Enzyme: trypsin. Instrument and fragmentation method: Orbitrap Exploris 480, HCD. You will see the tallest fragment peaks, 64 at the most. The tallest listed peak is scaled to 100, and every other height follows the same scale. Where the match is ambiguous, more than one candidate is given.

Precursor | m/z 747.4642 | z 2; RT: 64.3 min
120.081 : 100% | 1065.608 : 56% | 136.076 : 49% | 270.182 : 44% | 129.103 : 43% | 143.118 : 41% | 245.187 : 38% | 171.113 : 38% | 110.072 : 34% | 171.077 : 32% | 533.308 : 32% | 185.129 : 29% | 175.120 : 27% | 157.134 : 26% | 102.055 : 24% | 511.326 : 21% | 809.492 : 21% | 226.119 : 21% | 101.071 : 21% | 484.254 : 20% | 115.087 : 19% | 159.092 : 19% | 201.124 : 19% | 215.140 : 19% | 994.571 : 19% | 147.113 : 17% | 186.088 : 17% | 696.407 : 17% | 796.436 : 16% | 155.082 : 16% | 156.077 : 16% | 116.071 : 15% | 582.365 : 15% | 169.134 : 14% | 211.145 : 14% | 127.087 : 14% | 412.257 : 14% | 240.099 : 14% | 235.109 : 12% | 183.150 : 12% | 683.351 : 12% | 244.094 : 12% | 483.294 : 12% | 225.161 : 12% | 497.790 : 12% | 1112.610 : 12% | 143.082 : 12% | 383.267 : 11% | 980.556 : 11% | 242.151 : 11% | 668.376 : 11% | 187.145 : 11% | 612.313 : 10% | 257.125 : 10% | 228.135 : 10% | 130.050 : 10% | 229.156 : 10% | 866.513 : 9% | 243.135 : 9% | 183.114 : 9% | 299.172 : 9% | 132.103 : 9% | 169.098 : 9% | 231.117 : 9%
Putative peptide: VAVLGAAGGIGQALALL (confidence 99%)
Mods: none
Formula: C68H120N18O19
Calculated mass: 1492.8977 Da
Precursor error: +10.8 ppm
Explained intensity: 32%
Cleavages seen: 12 of 16
Peptide ends: one end was not made by the enzyme
Ions assigned: 101.071 = imm. Q, 132.103 = y1, 143.118 = a2, 171.113 = b2, 186.088 = internal-AGG, 228.135 = internal-GGI, 242.151 = internal-LGA, 245.187 = y2, 257.125 = internal-GQA, 270.182 = b3, 299.172 = internal-IGQ, 383.267 = b4, 511.326 = b6, 582.365 = b7, 696.407 = b9, 809.492 = b10, 866.513 = b11, 994.571 = b12, 1065.608 = b13